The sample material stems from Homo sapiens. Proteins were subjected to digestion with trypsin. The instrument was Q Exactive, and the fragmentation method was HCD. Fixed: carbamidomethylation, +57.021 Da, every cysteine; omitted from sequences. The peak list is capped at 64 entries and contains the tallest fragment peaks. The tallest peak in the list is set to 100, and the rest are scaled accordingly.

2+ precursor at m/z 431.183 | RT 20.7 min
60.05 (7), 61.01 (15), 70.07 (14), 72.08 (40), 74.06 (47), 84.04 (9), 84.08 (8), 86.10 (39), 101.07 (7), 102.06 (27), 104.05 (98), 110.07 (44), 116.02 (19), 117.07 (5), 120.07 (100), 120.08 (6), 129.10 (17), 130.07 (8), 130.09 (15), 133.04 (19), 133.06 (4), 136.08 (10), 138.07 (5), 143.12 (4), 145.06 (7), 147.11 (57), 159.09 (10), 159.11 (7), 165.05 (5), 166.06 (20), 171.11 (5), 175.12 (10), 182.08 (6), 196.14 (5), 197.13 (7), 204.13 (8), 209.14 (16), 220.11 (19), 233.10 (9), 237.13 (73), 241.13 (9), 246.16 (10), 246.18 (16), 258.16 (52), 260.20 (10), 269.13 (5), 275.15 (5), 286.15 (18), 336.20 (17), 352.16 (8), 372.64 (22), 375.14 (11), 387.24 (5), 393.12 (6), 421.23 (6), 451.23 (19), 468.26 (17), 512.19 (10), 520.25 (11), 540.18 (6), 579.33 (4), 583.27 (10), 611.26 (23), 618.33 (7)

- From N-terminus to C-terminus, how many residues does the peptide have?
  Residues: 7.

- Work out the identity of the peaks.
  72.08 (Imm-V) | 74.06 (Imm-T) | 102.06 (y1-H2O) | 104.05 (Imm-M) | 110.07 (Imm-H) | 120.07 (y1) | 133.04 (Imm-C(cam)) | 209.14 (a2) | 233.10 (y2-H2O) | 237.13 (b2) | 336.20 (b3) | 352.16 (int. HVD) | 372.64 (y6-H2O^2+) | 375.14 (int. VDC) | 393.12 (y3-H2O) | 451.23 (b4) | 512.19 (int. HVDC) | 583.27 (a5) | 611.26 (b5)

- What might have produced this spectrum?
  1) VHVDCMT [high]

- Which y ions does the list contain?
  y1.